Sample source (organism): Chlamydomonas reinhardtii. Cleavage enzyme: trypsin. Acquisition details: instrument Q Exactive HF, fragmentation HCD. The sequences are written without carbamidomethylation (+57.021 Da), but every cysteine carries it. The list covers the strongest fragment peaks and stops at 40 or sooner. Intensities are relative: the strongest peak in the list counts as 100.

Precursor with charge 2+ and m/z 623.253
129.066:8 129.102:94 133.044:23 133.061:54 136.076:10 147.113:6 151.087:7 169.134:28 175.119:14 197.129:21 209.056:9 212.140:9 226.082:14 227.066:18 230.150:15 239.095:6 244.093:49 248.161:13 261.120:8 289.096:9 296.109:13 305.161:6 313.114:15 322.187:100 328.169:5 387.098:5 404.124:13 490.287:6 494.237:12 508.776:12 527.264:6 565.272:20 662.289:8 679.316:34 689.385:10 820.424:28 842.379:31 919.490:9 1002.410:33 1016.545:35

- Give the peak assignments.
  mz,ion
175.119,y1
322.187,y2
494.237,y4
565.272,y5
679.316,y6
842.379,y7
1002.410,y8
244.093,b2
404.124,b3
305.161,y2-NH3
662.289,y6-NH3
226.082,b2-H2O
227.066,b2-NH3
387.098,b3-NH3
129.066,internal AG
289.096,internal QC
133.044,C(cam) immonium
136.076,Y immonium

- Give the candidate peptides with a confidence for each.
  DQCYNAGDFR (secure, 99%)
Likely interfering peptide: KTPVMAQLETK (2+, m/z 623.35): y1 147.113, b2 230.150, y2 248.161, y4 490.287, y6 689.385, y7 820.424, y8 919.490, y9 1016.545